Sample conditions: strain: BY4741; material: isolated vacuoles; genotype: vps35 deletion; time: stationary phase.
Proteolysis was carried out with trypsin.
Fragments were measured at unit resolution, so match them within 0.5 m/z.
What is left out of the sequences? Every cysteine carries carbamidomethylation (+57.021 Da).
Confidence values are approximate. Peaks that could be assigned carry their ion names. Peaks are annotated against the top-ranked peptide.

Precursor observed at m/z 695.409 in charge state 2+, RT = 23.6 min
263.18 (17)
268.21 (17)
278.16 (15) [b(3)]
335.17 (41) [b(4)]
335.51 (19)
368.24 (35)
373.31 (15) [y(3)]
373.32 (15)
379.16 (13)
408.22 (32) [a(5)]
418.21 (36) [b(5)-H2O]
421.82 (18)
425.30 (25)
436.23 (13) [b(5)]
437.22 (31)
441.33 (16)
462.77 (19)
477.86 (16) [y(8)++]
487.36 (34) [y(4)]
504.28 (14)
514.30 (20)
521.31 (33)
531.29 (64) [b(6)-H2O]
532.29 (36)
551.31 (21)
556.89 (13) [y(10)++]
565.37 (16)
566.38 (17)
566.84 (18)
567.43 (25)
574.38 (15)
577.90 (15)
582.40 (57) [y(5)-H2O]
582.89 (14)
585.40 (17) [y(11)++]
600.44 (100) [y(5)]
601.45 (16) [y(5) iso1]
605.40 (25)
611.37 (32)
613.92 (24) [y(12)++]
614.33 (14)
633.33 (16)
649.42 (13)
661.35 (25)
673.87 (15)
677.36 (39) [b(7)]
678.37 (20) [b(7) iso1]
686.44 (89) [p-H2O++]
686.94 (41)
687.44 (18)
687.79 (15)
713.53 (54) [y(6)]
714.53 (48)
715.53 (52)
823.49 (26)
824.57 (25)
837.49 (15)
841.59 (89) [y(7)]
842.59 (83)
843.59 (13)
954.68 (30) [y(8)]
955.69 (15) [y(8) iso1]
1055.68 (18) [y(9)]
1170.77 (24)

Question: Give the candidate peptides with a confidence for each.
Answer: YGGGTIQILNLIK
Assignment confidence: secure, 99%
Next best: none found

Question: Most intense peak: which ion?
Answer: m/z 600.44 is y(5): the last 5 residues (LNLIK), charge 1+.

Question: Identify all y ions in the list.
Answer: y3, y4, y5, y6, y7, y8, y9, y10, y11 and y12.

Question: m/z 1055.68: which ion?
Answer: The ion y(9) gives the peak at m/z 1055.68; it corresponds to the last 9 residues (TIQILNLIK), charge 1+.

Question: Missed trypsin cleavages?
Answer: Zero missed sites.